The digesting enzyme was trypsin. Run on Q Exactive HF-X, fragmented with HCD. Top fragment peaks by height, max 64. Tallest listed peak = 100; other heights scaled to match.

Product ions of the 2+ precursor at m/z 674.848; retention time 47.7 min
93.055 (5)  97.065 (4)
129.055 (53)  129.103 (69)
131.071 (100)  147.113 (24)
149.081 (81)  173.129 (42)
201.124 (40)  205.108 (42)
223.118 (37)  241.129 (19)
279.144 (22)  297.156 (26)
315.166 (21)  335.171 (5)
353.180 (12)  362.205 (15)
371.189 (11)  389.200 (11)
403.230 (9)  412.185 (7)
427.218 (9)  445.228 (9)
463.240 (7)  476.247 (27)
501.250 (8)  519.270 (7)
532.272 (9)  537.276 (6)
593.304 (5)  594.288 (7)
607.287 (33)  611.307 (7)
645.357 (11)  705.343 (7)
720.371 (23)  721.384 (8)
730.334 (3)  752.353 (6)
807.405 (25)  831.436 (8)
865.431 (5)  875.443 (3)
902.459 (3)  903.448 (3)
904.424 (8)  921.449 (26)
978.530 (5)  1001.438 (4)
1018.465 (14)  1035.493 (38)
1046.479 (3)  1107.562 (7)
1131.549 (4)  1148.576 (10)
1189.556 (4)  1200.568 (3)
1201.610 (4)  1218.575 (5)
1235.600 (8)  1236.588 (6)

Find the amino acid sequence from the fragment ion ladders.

Neutral mass 1347.681 Da (precursor m/z 674.848, 2+).

Stepping through the y ions from the C-terminus, beginning from water plus a proton (19.018):
y1 147.113: +128.095 = K
y3 362.205: +215.092 = a gap that could be N + T, or Q + S
y4 476.247: +114.042 = N
y5 607.287: +131.040 = M
y6 720.371: +113.084 = L/I
y7 807.405: +87.034 = S
y8 921.449: +114.044 = N
y9 1035.493: +114.044 = N
y10 1148.576: +113.083 = L/I
y11 1235.600: +87.024 = S
Whole peptide (MH+) minus the last y ion: 113.09 = L/I

Partial sequence: LSLNNSLMN<gap 215.092>K. Leu and Ile weigh the same, so both are written L.

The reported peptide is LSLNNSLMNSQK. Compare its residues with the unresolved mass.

The gap of 215.092 is SQ, calculated 215.091.
The peptide's calculated mass is 1347.682 Da.

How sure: 99%
Explained peaks: 129.103 -> y1-H2O, 147.113 -> y1, 173.129 -> a2, 201.124 -> b2, 297.156 -> int SLN-H2O, 315.166 -> int SLN, 362.205 -> y3, 476.247 -> y4, 607.287 -> y5, 720.371 -> y6, 807.405 -> y7, 904.424 -> y8-NH3, 921.449 -> y8, 1018.465 -> y9-NH3, 1035.493 -> y9, 1131.549 -> y10-NH3, 1148.576 -> y10, 1218.575 -> y11-NH3, 1235.600 -> y11